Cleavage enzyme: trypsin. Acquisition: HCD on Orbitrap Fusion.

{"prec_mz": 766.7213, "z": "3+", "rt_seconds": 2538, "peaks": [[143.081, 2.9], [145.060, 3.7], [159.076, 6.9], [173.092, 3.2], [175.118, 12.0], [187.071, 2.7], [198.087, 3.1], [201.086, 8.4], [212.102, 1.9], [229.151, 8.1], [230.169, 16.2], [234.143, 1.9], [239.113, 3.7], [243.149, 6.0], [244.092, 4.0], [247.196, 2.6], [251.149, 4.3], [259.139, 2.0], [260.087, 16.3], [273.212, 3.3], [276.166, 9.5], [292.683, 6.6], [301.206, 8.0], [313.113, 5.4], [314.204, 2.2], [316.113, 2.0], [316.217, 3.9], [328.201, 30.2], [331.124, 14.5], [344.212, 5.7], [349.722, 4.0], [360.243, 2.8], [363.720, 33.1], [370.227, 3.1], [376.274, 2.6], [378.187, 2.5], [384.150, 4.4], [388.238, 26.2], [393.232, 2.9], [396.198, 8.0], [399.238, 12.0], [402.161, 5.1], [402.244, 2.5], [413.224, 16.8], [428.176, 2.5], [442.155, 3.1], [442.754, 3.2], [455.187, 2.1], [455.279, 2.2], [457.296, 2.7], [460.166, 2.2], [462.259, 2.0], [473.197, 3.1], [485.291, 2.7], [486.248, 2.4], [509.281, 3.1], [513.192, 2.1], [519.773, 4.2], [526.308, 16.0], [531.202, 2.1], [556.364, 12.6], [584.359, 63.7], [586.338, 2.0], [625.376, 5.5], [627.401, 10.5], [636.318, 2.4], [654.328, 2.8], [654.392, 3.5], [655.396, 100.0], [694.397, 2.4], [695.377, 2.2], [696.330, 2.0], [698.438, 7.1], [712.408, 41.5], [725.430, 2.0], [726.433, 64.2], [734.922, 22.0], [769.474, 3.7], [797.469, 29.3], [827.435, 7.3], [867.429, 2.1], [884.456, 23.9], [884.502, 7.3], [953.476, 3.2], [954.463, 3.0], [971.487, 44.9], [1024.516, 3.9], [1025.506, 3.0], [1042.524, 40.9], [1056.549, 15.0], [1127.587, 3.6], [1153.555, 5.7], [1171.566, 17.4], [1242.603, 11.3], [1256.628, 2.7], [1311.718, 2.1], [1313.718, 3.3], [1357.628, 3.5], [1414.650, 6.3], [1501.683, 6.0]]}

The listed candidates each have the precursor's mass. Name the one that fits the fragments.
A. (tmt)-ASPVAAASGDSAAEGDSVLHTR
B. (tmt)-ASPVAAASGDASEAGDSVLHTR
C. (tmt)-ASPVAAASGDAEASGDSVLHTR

Final answer: C, (tmt)-ASPVAAASGDAEASGDSVLHTR. b and y ions that find a matching peak: 21 for A, 23 for B and 27 for C.

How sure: 99%
Assignments: b5 = 655.396, b6 = 726.433, b4 = 584.359, y9 = 971.487, y6 = 712.408, y10 = 1042.524, b7 = 797.469, b2 = 388.238, y8 = 884.456, y11 = 1171.566, y3 = 413.224, internal-SGD = 260.087, whole tag = 230.169, y4 = 526.308, b10 = 1056.549, internal-ASGD = 331.124, a4 = 556.364, y1 = 175.118, y12 = 1242.603, a5 = 627.401, y2 = 276.166, internal-AE = 201.086, b1 = 301.206, y3-NH3 = 396.198, b8 = 884.502, y7 = 827.435, a6 = 698.438, internal-AS = 159.076, y14 = 1414.650, y15 = 1501.683, y11-H2O = 1153.555, y5 = 625.376, internal-LH = 251.149, internal-GDA = 244.092, y10-H2O = 1024.516, a7 = 769.474, internal-HT = 239.113, internal-SG = 145.060, b11 = 1127.587, y13 = 1357.628, a1 = 273.212, internal-AE-CO = 173.092, y9-H2O = 953.476, b2-H2O = 370.227, y4-NH3 = 509.281, y10-NH3 = 1025.506, y9-NH3 = 954.463, internal-AA = 143.081, a2 = 360.243, b12 = 1256.628, b3 = 485.291, a3 = 457.296, internal-DA = 187.071, y6-H2O = 694.397, y9²⁺ = 486.248, y6-NH3 = 695.377, y8-NH3 = 867.429, y2-NH3 = 259.139, internal-DAE = 316.113